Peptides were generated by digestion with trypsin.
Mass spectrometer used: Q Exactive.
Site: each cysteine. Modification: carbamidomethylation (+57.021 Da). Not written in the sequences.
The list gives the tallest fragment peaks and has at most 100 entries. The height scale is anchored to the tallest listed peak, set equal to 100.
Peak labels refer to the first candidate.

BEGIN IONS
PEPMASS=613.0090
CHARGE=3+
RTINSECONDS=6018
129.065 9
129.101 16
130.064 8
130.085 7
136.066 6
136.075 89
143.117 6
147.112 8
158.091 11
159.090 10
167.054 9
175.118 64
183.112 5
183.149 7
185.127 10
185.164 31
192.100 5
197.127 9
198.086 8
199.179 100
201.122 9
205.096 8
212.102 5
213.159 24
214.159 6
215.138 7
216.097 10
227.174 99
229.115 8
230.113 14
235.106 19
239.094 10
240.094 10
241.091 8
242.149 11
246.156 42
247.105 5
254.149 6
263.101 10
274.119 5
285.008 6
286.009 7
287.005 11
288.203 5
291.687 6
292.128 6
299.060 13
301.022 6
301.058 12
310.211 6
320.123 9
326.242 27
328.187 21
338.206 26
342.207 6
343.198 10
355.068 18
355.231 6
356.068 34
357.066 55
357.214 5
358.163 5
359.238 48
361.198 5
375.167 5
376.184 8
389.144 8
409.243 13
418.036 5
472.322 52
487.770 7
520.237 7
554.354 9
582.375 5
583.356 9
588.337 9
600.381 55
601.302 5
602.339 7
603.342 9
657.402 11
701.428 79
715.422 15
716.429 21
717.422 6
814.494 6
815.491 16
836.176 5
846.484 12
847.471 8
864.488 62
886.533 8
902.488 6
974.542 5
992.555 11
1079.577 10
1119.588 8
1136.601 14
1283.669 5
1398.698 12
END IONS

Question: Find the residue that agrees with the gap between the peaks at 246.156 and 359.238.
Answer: The gap is 113.082, which matches leucine or isoleucine (L/I), residue mass 113.084.

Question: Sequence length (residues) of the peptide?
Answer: The peptide has 16 residues.

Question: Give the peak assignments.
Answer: 175.118 = y1 +R, 246.156 = y2 +A, 359.238 = y3 +I, 472.322 = y4 +L, 600.381 = y5 +Q, 864.488 = y7 +YT, 992.555 = y8 +Q, 1079.577 = y9 +S, 1283.669 = y11 +FG, 1398.698 = y12 +D, 227.174 = b2 +IL, 326.242 = b3 +V, 554.354 = b5 +LD, 701.428 = b6 +F, 1136.601 = b10, 158.091 = y1-NH3, 583.356 = y5-NH3, 846.484 = y7-H2O, 847.471 = y7-NH3, 974.542 = y8-H2O, 487.770 = y8-H2O++, 199.179 = a2, 185.127 = internal IA, 185.164 = internal LV-CO, 198.086 = internal SQ-H2O, 201.122 = internal LD-CO, 205.096 = internal FG, 212.102 = internal TQ-H2O, 213.159 = internal LV, 216.097 = internal SQ, 229.115 = internal LD, 230.113 = internal TQ, 235.106 = internal DF-CO, 242.149 = internal QL, 263.101 = internal DF, 292.128 = internal QY, 320.123 = internal DFG, 328.187 = internal VLD, 343.198 = internal TQL, 355.231 = internal QLI, 376.184 = internal LDF, 136.075 = immonium Y

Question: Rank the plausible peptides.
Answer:
* ILVLDFGSQYTQLIAR (confidence 99%)

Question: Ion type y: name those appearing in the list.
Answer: y1, y2, y3, y4, y5, y7, y8, y9, y11 and y12.

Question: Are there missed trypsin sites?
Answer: No, none.

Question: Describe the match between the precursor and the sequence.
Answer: The m/z should be 613.0121 in theory, so the error is -5.1 ppm.